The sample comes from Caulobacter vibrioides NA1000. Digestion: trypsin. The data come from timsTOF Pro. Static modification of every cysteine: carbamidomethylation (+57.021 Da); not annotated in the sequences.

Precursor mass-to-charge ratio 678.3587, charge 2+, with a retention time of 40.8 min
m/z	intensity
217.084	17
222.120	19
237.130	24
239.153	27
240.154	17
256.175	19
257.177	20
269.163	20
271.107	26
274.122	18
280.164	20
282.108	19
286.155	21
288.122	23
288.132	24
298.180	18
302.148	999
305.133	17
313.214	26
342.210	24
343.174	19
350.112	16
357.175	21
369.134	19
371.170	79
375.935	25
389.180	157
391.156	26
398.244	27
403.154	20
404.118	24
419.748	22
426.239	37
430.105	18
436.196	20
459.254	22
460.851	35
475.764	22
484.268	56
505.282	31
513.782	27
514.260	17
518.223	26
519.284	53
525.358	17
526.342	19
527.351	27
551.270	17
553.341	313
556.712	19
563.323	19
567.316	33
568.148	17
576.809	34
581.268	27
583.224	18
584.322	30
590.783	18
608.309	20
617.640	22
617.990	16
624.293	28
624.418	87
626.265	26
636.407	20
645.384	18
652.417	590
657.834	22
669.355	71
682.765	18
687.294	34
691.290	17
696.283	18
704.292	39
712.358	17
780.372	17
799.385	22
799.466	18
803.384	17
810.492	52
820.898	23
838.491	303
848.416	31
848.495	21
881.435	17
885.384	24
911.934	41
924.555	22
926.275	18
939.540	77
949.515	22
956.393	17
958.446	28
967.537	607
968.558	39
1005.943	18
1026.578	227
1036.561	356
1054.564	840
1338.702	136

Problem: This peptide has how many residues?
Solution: Number of residues: 11.

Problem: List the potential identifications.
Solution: VRPTVVWESPW, probability 99%

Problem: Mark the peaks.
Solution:
* 302.148 = y2
* 1054.564 = b9
* 967.537 = b8
* 652.417 = b6
* 1036.561 = b9-H2O
* 553.341 = b5
* 838.491 = b7
* 389.180 = y3
* 624.418 = a6
* 371.170 = y3-H2O
* 939.540 = a8
* 669.355 = precursor-H2O^2
* 484.268 = b8^2
* 810.492 = a7
* 704.292 = y5
* 567.316 = b10-H2O^2
* 239.153 = b2-NH3
* 518.223 = y4
* 419.748 = b7^2
* 475.764 = b8-NH3^2
* 949.515 = b8-H2O
* 286.155 = int(VW)
* 256.175 = b2
* 514.260 = int(VVWE)
* 712.358 = int(PTVVWE)
* 803.384 = y6

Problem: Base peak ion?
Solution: At m/z 302.148: y2, corresponding to the last 2 residues (PW), charge 1+.

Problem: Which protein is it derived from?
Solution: Poly(3-hydroxyalkanoate) depolymerase (CCNA_00250, A0A0H3C4T8), residues 76 to 86.

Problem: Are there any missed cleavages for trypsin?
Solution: Count: 0.

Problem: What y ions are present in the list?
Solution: y2, y3, y4, y5 and y6.